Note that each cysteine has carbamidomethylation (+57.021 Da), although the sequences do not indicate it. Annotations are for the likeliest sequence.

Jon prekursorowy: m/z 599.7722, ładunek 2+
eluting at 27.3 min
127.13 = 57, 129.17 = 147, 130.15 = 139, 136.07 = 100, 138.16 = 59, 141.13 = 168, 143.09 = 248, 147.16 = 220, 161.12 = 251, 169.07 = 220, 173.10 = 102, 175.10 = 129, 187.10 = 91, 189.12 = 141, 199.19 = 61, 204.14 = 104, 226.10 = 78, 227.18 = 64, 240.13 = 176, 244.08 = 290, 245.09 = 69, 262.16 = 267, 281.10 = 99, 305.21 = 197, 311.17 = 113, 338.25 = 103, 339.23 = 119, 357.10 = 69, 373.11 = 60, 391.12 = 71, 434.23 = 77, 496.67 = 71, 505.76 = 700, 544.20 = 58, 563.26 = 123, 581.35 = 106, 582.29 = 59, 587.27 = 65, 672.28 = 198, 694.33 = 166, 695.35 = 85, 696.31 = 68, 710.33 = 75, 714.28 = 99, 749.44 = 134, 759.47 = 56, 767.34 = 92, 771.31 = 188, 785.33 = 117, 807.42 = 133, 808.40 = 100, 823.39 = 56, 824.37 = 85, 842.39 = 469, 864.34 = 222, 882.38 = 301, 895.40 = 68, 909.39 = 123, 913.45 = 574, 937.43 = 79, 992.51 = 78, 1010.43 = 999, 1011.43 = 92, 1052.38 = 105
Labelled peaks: no assignments
Interpretation: not identified
Precursor neutral mass: 1197.530 Da

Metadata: Organism of origin: Homo sapiens. The sample was digested using trypsin. Run on Q Exactive HF, fragmented with HCD. Expect fragment mass errors of up to 0.5 m/z.